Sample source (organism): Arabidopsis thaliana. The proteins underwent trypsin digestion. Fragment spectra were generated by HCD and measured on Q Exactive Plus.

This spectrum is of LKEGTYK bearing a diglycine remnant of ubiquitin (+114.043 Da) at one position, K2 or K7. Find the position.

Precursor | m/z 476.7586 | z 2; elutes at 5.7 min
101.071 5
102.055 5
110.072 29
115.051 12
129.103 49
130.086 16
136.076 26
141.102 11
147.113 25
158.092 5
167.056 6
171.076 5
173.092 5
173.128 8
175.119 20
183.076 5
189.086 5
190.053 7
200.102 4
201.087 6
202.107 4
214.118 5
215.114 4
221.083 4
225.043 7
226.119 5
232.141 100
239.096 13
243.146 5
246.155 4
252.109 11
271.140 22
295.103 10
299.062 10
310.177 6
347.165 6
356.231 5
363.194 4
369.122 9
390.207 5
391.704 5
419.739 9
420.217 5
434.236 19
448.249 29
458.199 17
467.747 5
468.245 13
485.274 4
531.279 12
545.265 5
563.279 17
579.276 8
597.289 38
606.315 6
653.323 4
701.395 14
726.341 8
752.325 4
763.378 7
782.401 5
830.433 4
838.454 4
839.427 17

The modification lies on K2, hence LK[+114.0429]EGTYK. On the basis of y1 at 147.113, y2 at 310.177 and y5 at 597.289, the site that fits is K2, not K7.

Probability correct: 0.99
Peak annotations: 129.103 [y1-H2O] | 597.289 [y5] | 136.076 [immonium Y] | 147.113 [y1] | 839.427 [y6] | 130.086 [y1-NH3] | 468.245 [y4] | 579.276 [y5-H2O] | 310.177 [y2] | 356.231 [b2] | 102.055 [immonium E] | 420.217 [y6^2] | 485.274 [b3]